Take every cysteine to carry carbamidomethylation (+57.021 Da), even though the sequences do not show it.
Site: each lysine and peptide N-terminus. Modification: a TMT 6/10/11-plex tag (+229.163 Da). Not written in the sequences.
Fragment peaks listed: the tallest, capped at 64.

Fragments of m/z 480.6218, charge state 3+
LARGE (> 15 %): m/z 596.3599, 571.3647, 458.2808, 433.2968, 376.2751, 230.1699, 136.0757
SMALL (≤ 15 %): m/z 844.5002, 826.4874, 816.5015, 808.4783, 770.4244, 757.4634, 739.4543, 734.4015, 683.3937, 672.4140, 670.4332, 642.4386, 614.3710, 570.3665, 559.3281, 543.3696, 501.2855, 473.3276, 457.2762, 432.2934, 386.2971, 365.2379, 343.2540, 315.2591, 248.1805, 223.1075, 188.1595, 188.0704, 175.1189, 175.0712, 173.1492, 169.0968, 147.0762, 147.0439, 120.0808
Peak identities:
376.2751 y1 +K
433.2968 y2 +G
596.3599 y3 +Y
683.3937 y4 +S
770.4244 y5 +S
343.2540 b1 +L
458.2808 b2 +D
571.3647 b3 +I
670.4332 b4 +V
757.4634 b5 +S
844.5002 b6 +S
739.4543 b5-H2O
826.4874 b6-H2O
315.2591 a1
543.3696 a3
642.4386 a4
816.5015 a6
147.0762 SS-CO internal
175.0712 SS internal
136.0757 Imm-Y
230.1699 intact tag
Sequence: LDIVSSYGK
Probability: 99%
Mods: only the fixed ones; Molecular formula: C60[13C]8H112N12[15N]2O19; Calculated monoisotopic mass: 1438.8437 Da; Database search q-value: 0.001; Species: Homo sapiens; Neutral mass: 1438.844 Da; Peptide ends: one end was not made by the enzyme

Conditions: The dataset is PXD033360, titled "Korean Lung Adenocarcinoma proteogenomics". The biological source of the sample is Homo sapiens. Sample conditions: material: lung tissue; clinical group: never-smoker lung adenocarcinoma without EGFR or ALK alteration; extract: tryptic peptides, high-pH reversed-phase fraction, global proteome; fraction: 17. Protein digestion was performed with trypsin. Fragmentation by HCD; spectra measured on Q Exactive.